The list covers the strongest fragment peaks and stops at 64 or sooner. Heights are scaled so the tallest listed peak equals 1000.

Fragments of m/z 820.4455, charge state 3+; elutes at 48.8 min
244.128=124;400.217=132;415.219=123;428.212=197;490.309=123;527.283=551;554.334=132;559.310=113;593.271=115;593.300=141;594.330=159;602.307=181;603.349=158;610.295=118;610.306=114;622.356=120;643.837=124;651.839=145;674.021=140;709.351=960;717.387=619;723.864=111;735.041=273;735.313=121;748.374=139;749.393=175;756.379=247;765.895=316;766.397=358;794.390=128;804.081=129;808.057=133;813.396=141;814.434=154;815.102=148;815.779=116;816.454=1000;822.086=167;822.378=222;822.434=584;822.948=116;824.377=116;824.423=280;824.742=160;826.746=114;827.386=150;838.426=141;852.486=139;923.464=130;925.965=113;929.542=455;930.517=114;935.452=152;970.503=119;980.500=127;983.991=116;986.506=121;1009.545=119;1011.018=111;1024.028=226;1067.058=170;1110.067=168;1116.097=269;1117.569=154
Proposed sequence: VVNQIKDDFGSVDILVNNAGITK 0.90
PTMs: none; Calculated monoisotopic mass: 2458.3068 Da; Precursor mass error: +3.2 ppm; Explained intensity: 43%; Taxon: Phocaeicola dorei
Labelled peaks:
244.128=124 (int(GSV));400.217=132 (y_8-NH3^2);415.219=123 (int(SVDI));428.212=197 (unknown);490.309=123 (unknown);527.283=551 (unknown);554.334=132 (b_5);559.310=113 (unknown);593.271=115 (unknown);593.300=141 (b_11-H2O^2);594.330=159 (unknown);602.307=181 (b_11^2);603.349=158 (y_6);610.295=118 (unknown);610.306=114 (unknown);622.356=120 (unknown);643.837=124 (unknown);651.839=145 (b_12^2);674.021=140 (unknown);709.351=960 (b_13^2);717.387=619 (y_7);723.864=111 (unknown);735.041=273 (unknown);735.313=121 (unknown);748.374=139 (unknown);749.393=175 (unknown);756.379=247 (unknown);765.895=316 (b_14^2);766.397=358 (b_14^2+i);794.390=128 (unknown);804.081=129 (unknown);808.057=133 (unknown);813.396=141 (unknown);814.434=154 (precursor-H2O^3);815.102=148 (unknown);815.779=116 (unknown);816.454=1000 (y_8);822.086=167 (unknown);822.378=222 (unknown);822.434=584 (b_15^2);822.948=116 (y_16-H2O^2);824.377=116 (unknown);824.423=280 (unknown);824.742=160 (unknown);826.746=114 (unknown);827.386=150 (unknown);838.426=141 (unknown);852.486=139 (unknown);923.464=130 (unknown);925.965=113 (unknown);929.542=455 (y_9);930.517=114 (unknown);935.452=152 (unknown);970.503=119 (unknown);980.500=127 (unknown);983.991=116 (unknown);986.506=121 (unknown);1009.545=119 (unknown);1011.018=111 (unknown);1024.028=226 (unknown);1067.058=170 (unknown);1110.067=168 (unknown);1116.097=269 (unknown);1117.569=154 (unknown)

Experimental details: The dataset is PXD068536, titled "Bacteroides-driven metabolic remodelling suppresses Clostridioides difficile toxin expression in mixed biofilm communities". Sample species: Phocaeicola dorei CL02T00C15. Sample details: strain: CL02T00C15; medium: SAB+ broth. Protease for the digest: trypsin. Recorded on timsTOF Pro.